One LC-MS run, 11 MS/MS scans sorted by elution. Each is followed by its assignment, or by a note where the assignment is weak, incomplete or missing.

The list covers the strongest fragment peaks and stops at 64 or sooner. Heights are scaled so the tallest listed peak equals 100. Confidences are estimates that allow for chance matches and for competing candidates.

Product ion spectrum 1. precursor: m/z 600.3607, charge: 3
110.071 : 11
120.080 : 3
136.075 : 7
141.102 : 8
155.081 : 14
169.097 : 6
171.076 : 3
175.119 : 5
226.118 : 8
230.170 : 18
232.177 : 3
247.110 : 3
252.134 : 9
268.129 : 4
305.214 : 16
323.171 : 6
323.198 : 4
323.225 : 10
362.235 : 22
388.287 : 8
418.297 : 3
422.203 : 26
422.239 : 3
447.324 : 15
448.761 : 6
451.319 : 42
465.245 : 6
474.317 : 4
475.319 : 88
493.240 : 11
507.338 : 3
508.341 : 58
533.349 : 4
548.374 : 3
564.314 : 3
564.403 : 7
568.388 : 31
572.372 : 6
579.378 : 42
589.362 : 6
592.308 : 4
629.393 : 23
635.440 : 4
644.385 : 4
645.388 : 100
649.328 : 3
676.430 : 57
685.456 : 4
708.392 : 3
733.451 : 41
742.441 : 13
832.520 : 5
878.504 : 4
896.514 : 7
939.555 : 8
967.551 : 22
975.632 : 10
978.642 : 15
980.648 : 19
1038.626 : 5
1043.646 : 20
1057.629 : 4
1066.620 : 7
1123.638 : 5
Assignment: [TMTpro]-GLP[Oxidation]GPPGAVGPAGK[TMTpro] - weak, 55%
Observed mass: 1798.060 Da
Annotated peaks:
  141.102 internal PA-CO
  155.081 internal GP
  169.097 internal PA
  171.076 internal P[Oxidation]G
  226.118 internal PGA
  252.134 internal GPP
  268.129 internal P[Oxidation]GP
  305.214 intact tag
  323.171 internal PPGA
  362.235 b1
  422.203 internal P[Oxidation]GPPG
  422.239 internal PPGAV
  447.324 a2
  451.319 y1
  475.319 b2
  493.240 internal P[Oxidation]GPPGA
  508.341 y2
  579.378 y3
  645.388 b4
  676.430 y4
  733.451 y5
  742.441 b5
  832.520 y6
  878.504 b7-H2O
  896.514 b7
  939.555 a8
  967.551 b8
  1038.626 a9
  1057.629 y9
  1066.620 b9
  1123.638 b10

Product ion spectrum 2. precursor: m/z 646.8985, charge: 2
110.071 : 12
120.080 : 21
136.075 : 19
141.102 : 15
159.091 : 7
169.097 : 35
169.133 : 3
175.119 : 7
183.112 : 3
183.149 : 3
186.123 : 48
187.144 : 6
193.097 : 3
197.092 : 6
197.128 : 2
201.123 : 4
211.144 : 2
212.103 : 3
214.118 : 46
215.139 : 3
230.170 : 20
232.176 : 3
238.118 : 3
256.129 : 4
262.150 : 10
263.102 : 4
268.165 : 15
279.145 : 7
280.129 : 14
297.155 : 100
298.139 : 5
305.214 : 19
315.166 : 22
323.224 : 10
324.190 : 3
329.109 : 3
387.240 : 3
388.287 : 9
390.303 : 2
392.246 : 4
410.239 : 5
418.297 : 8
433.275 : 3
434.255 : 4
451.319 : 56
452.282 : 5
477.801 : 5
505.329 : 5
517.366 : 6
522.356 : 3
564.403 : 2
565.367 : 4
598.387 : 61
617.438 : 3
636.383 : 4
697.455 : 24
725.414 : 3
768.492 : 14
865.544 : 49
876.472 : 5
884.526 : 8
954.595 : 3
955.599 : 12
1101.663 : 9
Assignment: NVTLPAVFK[TMTpro] - very strong, 99%
Elemental formula: C55[13C]7H102N12[15N]2O15
Calculated monoisotopic mass: 1291.7825 Da
Bond coverage: 7 of 8
Source protein: Large ribosomal subunit protein uL4 (Rpl4, Q9D8E6)
Observed mass: 1291.782 Da
Order not shown by the fragments: N1-V2
Annotated peaks:
  120.080 imm F
  141.102 internal PA-CO
  169.097 internal PA
  183.112 internal VT-H2O
  183.149 internal LP-CO
  186.123 a2
  187.144 internal TL-CO
  197.092 b2-NH3
  197.128 internal TL-H2O
  201.123 internal VT
  211.144 internal LP
  214.118 b2
  215.139 internal TL
  268.165 internal PAV
  297.155 b3-H2O
  298.139 b3-NH3
  305.214 intact tag
  315.166 b3
  410.239 b4-H2O
  433.275 y5 2+
  451.319 y1
  598.387 y2
  697.455 y3
  768.492 y4
  865.544 y5

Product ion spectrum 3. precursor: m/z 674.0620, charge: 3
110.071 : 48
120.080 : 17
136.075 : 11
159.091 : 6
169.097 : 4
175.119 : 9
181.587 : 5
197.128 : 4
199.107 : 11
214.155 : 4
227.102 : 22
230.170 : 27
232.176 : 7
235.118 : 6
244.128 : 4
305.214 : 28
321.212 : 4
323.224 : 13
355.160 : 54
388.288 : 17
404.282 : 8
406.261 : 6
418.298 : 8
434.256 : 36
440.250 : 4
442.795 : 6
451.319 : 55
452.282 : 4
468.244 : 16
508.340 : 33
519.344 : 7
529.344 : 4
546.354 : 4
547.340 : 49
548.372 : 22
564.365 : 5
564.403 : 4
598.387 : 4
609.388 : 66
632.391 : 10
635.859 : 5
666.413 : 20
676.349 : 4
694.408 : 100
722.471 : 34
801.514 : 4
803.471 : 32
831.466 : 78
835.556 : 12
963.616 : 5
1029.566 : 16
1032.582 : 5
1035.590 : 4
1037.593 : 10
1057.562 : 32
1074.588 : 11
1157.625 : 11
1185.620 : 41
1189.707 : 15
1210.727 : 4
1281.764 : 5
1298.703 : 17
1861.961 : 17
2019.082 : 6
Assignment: [TMTpro]-Q[Deamidated]LFHPEQLITGK[TMTpro] - very strong, 99%
Elemental formula: C81[13C]14H152N18[15N]4O25
Calculated monoisotopic mass: 2019.1650 Da
Bond coverage: 10 of 11
Observed mass: 2019.164 Da
Order not shown by the fragments: P5-E6
Annotated peaks:
  110.071 imm H
  120.080 imm F
  199.107 internal PE-CO
  227.102 internal PE
  235.118 internal HP
  305.214 intact tag
  355.160 internal PEQ
  406.261 a1
  434.256 b1
  451.319 y1
  468.244 internal PEQL
  508.340 y2
  519.344 a2
  547.340 b2
  609.388 y3
  666.413 a3
  694.408 b3
  722.471 y4
  803.471 a4
  831.466 b4
  835.556 y5
  963.616 y6
  1029.566 a6
  1057.562 b6
  1157.625 a7
  1185.620 b7
  1189.707 y8
  1298.703 b8

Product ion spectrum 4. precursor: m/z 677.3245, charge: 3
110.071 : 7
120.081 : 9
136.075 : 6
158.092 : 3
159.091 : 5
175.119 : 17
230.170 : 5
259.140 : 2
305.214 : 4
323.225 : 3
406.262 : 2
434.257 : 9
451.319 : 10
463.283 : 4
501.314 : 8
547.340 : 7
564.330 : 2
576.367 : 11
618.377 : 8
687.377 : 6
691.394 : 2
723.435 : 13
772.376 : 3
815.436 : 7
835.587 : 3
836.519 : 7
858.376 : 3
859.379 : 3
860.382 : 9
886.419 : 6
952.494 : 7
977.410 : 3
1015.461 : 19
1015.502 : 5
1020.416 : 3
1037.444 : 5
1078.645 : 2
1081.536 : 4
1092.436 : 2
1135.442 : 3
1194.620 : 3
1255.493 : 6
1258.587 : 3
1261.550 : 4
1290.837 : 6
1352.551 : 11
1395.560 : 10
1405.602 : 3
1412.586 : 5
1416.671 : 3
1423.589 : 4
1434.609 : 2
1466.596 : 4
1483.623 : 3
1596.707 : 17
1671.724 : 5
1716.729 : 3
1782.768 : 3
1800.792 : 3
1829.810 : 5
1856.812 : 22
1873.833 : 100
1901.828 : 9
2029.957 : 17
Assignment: [TMTpro]-ELAPYDENWFYTR, carrying a sodium ion in place of a proton (+21.982 Da) at an undetermined site - strong, 90%
Source protein: Small ribosomal subunit protein eS19 (Rps19, Q9CZX8)
Observed mass: 2028.952 Da
Annotated peaks:
  120.081 imm F
  136.075 imm Y
  158.092 y1-NH3
  159.091 imm W
  175.119 y1
  259.140 y2-NH3
  305.214 intact tag
  406.262 a1
  434.257 b1
  547.340 b2
  618.377 b3
  772.376 y5
  886.419 y6
  1015.461 y7
  1015.502 b6
  1135.442 y8-NH3
  1258.587 b8
  1395.560 y10-NH3
  1412.586 y10
  1466.596 y11-NH3
  1483.623 y11
  1596.707 y12
  2029.957 precursor

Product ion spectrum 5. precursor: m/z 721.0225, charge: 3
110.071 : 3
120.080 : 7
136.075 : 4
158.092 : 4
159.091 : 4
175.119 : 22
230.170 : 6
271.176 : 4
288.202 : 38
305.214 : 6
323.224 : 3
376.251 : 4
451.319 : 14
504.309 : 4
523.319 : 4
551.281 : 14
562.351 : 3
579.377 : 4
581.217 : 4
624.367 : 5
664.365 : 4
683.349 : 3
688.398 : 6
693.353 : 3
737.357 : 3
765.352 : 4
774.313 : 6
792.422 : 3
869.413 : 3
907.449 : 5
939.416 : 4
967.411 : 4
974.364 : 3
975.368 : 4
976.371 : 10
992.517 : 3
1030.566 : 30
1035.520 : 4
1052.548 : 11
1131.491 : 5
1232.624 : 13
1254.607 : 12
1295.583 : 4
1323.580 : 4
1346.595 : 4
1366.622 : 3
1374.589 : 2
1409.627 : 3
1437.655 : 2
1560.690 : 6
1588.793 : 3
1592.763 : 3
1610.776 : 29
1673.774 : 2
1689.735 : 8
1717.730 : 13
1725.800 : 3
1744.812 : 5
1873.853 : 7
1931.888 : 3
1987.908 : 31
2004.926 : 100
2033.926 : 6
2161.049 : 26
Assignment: [TMTpro]-MDLAGDSDGWVSLAELR with a sodium ion in place of a proton (+21.982 Da); the site is not settled - strong, 90%
Source protein: Reticulocalbin-3 (Rcn3, Q8BH97)
Observed mass: 2160.046 Da
Annotated peaks:
  158.092 y1-NH3
  159.091 imm W
  175.119 y1
  271.176 y2-NH3
  288.202 y2
  305.214 intact tag
  551.281 b2
  664.365 b3
  688.398 y6
  792.422 b5
  1030.566 y9
  1131.491 b8
  1232.624 y11
  1346.595 a10
  1374.589 b10
  1409.627 y13-NH3
  1560.690 b12
  1592.763 y15-H2O
  1610.776 y15
  1673.774 b13
  1725.800 y16
  1744.812 b14
  1873.853 b15
  2161.049 precursor

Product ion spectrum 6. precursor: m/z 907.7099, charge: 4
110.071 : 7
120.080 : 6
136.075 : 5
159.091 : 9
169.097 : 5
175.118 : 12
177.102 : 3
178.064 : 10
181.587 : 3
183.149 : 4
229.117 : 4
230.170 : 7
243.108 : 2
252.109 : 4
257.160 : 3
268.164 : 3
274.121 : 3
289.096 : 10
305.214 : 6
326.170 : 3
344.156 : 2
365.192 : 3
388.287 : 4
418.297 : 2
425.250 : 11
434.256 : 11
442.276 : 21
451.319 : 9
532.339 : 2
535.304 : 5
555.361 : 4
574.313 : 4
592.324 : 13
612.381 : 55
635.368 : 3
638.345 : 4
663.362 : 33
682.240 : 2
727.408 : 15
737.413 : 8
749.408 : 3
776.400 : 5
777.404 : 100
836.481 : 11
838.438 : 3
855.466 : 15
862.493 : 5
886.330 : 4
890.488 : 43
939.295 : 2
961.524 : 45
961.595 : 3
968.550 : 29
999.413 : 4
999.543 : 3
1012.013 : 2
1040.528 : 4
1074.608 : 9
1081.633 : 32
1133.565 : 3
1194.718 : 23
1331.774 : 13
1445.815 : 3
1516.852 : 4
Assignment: [TMTpro]-ETGANLAIC[Carbamidomethyl]QWGFDDEANHLLLQN[Deamidated]GLPAVR - very strong, 99%
Elemental formula: C153[13C]7H248N42[15N]2O50S
Calculated monoisotopic mass: 3626.8112 Da
Bond coverage: 23 of 29
Source protein: T-complex protein 1 subunit epsilon (Cct5, P80316)
Observed mass: 3626.810 Da
Order not shown by the fragments: C9-Q10, F13-E16, P27-V29
Annotated peaks:
  110.071 imm H
  120.080 imm F
  159.091 imm W
  169.097 internal PA
  175.118 y1
  243.108 internal GAN
  252.109 internal NH
  257.160 y2-NH3
  268.164 internal GLP
  274.121 internal IC[Carbamidomethyl]
  289.096 internal C[Carbamidomethyl]Q
  305.214 intact tag
  344.156 internal TGAN
  365.192 internal NHL
  425.250 y4-NH3
  434.256 b1
  442.276 y4
  535.304 b2
  555.361 y5
  574.313 b3-H2O
  592.324 b3
  612.381 y6
  635.368 a4
  663.362 b4
  727.408 y7
  749.408 a5
  777.404 b5
  838.438 y8-NH3
  855.466 y8
  862.493 a6
  890.488 b6
  961.524 b7
  968.550 y9
  1012.013 y18 2+
  1040.528 y19 2+
  1074.608 b8
  1081.633 y10
  1133.565 y20 2+
  1194.718 y11
  1331.774 y12
  1445.815 y13
  1516.852 y14

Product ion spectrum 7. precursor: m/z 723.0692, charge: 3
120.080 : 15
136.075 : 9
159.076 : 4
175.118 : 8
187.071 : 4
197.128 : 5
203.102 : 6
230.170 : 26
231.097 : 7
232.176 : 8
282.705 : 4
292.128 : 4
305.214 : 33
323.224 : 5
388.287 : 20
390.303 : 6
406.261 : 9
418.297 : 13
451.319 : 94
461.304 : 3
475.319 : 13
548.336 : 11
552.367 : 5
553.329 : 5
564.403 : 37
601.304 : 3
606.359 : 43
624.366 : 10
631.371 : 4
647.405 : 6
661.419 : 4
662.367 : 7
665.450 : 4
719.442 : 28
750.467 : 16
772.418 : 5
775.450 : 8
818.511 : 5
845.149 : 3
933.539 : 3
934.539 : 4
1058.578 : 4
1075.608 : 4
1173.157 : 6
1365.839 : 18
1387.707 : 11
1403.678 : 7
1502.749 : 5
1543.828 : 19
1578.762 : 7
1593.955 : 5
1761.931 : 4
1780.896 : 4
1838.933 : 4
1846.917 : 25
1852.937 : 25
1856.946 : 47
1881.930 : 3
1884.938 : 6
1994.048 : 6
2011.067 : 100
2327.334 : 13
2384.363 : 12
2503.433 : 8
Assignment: [TMTpro]-TFAPEEISAMVLTK[TMTpro] with a sodium ion in place of a proton (+21.982 Da); the site is not settled - strong, 90%
Source protein: Endoplasmic reticulum chaperone BiP (Hspa5, P20029)
Observed mass: 2166.186 Da
Annotated peaks:
  120.080 imm F
  305.214 intact tag
  406.261 b1
  451.319 y1
  552.367 y2
  553.329 b2
  606.359 b3-H2O
  624.366 b3
  665.450 y3
  772.418 y11 2+
  1403.678 b10
  1502.749 b11
  1543.828 y11
  1761.931 y13

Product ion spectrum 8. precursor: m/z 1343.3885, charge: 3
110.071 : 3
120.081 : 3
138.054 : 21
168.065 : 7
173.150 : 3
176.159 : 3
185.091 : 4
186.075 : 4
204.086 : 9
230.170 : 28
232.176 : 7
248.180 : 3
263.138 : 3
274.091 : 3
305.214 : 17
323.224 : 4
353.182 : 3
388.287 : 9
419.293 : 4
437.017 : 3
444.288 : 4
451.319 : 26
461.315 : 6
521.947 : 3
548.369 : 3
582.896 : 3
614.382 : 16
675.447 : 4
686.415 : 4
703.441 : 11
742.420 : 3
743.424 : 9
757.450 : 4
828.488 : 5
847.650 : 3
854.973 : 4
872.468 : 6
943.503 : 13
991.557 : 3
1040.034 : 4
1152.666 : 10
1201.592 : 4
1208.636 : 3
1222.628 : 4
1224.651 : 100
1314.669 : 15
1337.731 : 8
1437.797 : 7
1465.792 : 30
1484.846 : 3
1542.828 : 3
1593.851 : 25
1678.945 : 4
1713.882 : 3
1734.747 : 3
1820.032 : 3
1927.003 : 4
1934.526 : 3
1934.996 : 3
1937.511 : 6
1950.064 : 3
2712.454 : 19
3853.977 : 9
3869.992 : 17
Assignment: [TMTpro]-RLEAAYTDLQQILESEK[TMTpro]DLEEAEEYK[TMTpro] selected as M+2 - very strong, 99%
Elemental formula: C159[13C]21H288N36[15N]6O60
Calculated monoisotopic mass: 4025.1303 Da
Bond coverage: 14 of 25
Source protein: Tubulin-specific chaperone A (Tbca, P48428)
Observed mass: 4027.144 Da (M+2 peak)
Order not shown by the fragments: L2-E3, A4-D8, E14-D18
Annotated peaks:
  305.214 intact tag
  451.319 y1
  461.315 b1
  614.382 y2
  675.447 a3
  686.415 b3-NH3
  703.441 b3
  743.424 y3
  757.450 b4-NH3
  828.488 b5-NH3
  872.468 y4
  943.503 y5
  991.557 b6-NH3
  1201.592 y7
  1208.636 y15-NH3 2+
  1224.651 b8
  1314.669 y8
  1337.731 b9
  1437.797 a10
  1465.792 b10
  1593.851 b11
  1820.032 b13
  2712.454 b18

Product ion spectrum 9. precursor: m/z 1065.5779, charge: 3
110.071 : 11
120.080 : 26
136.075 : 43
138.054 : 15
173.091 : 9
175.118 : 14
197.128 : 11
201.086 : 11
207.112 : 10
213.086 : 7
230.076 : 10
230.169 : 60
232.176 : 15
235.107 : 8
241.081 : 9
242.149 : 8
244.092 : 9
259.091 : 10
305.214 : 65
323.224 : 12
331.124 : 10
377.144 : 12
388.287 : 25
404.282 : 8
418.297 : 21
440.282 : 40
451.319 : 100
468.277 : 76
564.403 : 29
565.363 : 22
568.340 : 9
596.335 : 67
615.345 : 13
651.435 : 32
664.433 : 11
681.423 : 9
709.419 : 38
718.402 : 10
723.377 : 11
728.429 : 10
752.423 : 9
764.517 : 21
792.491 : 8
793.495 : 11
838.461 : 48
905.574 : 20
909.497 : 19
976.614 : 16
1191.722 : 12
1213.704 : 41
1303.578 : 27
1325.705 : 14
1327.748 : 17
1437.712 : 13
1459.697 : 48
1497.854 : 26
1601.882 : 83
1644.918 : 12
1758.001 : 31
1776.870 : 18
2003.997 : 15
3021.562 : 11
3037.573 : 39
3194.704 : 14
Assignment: no reliable match
Observed mass: 3193.712 Da

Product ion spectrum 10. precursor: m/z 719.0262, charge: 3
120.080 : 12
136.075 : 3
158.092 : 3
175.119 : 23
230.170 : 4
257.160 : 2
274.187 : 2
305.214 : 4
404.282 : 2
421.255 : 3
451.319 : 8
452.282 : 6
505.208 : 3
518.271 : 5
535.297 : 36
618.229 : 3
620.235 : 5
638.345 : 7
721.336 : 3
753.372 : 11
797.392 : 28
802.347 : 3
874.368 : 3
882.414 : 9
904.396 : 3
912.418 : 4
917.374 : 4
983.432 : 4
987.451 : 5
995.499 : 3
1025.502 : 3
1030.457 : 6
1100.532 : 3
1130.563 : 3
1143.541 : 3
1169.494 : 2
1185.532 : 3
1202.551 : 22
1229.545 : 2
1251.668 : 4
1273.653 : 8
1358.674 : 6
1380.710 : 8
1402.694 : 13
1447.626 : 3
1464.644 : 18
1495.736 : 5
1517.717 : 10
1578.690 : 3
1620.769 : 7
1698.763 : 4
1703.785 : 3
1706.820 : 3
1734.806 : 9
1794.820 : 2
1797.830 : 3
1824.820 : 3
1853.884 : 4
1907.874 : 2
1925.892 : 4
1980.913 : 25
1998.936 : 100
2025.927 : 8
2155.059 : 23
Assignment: [TMTpro]-FADDELIIDFDNFVR with a sodium ion in place of a proton (+21.982 Da); the site is not settled - strong, 90%
Source protein: Calpain-2 catalytic subunit (Capn2, O08529)
Observed mass: 2154.057 Da
Annotated peaks:
  120.080 imm F
  158.092 y1-NH3
  175.119 y1
  257.160 y2-NH3
  274.187 y2
  305.214 intact tag
  421.255 y3
  452.282 b1
  518.271 y4-NH3
  535.297 y4
  638.345 b3
  753.372 b4
  797.392 y6
  904.396 b5
  912.418 y7
  1025.502 y8
  1130.563 b7
  1251.668 y10
  1358.674 b9
  1402.694 y11
  1517.717 y12
  1620.769 b11
  1703.785 y14
  1706.820 a12
  1734.806 b12
  2155.059 precursor

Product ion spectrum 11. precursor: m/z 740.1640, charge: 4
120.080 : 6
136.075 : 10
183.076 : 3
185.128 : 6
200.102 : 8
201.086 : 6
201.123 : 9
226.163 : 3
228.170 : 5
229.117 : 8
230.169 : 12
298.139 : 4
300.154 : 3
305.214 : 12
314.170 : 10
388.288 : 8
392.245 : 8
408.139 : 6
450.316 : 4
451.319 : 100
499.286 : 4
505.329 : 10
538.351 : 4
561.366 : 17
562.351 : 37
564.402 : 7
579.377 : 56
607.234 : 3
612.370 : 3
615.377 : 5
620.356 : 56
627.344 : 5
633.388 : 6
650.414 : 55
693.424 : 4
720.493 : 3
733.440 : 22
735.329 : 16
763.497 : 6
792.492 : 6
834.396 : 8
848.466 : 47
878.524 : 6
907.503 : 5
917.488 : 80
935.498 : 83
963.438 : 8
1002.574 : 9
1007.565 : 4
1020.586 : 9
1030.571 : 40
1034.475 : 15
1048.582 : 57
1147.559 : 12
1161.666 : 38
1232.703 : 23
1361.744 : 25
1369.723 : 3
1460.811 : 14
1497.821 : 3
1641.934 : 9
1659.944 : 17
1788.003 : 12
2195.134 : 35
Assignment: SLDLDSIIAEVK[TMTpro]AQYEDIAQK[TMTpro] - very strong, 99%
Elemental formula: C119[13C]14H219N27[15N]4O43
Calculated monoisotopic mass: 2956.6254 Da
Bond coverage: 10 of 20
Source protein: Keratin, type II cytoskeletal 1 (KRT1, P04264)
Observed mass: 2956.627 Da
Order not shown by the fragments: S1-L2, D3-K12
Annotated peaks:
  136.075 imm Y
  201.123 b2
  226.163 y1 2+
  298.139 b3-H2O
  300.154 internal AEV
  305.214 intact tag
  314.170 internal IAE
  408.139 internal YED
  451.319 y1
  561.366 y2-H2O
  562.351 y2-NH3
  579.377 y2
  633.388 y3-NH3
  650.414 y3
  763.497 y4
  878.524 y5
  1007.565 y6
  1369.723 y9
  1641.934 b13-H2O
  1659.944 b13
  1788.003 b14
  2195.134 b17

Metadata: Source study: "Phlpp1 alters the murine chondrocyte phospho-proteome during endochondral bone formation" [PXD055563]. The biological source of the sample is Mus musculus. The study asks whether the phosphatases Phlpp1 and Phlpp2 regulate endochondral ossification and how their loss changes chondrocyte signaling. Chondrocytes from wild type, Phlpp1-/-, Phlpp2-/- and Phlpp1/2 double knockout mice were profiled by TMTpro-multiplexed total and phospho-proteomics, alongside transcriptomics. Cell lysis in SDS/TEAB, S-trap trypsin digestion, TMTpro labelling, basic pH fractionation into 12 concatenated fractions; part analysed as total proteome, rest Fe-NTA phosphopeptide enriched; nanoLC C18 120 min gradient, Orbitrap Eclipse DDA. Sample conditions: material: chondrocytes; extract: total protein (unenriched); fraction: 11. The proteins underwent trypsin digestion.